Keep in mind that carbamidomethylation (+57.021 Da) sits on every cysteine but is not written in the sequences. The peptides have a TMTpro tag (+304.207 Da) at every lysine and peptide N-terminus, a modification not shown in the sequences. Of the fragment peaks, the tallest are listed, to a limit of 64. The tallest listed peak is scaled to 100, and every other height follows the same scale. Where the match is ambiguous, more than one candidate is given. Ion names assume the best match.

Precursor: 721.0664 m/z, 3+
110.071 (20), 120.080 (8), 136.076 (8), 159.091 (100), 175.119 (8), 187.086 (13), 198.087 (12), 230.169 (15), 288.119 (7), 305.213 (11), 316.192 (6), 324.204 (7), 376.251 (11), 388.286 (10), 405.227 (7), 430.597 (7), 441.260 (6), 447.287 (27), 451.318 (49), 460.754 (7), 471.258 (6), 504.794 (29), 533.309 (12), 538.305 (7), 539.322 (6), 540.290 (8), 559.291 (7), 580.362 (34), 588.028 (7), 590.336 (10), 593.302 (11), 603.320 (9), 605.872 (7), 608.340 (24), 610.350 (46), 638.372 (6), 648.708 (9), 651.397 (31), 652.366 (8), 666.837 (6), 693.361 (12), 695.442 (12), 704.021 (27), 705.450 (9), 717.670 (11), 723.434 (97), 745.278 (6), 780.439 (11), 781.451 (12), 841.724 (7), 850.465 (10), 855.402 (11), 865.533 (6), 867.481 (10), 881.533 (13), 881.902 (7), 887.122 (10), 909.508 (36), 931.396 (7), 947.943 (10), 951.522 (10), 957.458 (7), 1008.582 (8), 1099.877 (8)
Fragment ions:
  136.076 Imm-Y
  159.091 Imm-W
  288.119 internal ASE
  305.213 cleaved tag
  376.251 b1
  447.287 b2
  451.318 y1
  460.754 y6-H2O^2
  580.362 y2
  610.350 b3
  651.397 y3
  695.442 a4
  723.434 b4
  780.439 y4
  909.508 b5
  1008.582 b6
Likeliest peptide: AAYLWVGTGASEAEK
Estimated confidence: high
Modified residues: only the fixed ones
Theoretical neutral mass: 2160.1712 Da
Mass error: +2.8 ppm
Share of listed intensity explained: 50%
Bond coverage: 10 of 14
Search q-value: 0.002
Protein: Gelsolin (GSN, P06396)
Neutral mass: 2160.177 Da
Cleavage: one end was not made by the enzyme
Residues whose order the peaks leave open: G7-S11

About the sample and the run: The sample is from Homo sapiens. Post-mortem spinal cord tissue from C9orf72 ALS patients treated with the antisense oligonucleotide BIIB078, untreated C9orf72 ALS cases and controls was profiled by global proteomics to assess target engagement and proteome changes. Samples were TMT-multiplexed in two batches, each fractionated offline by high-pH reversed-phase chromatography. Protease for the digest: trypsin. Peptides were fragmented with HCD and the spectra were recorded on Orbitrap Astral.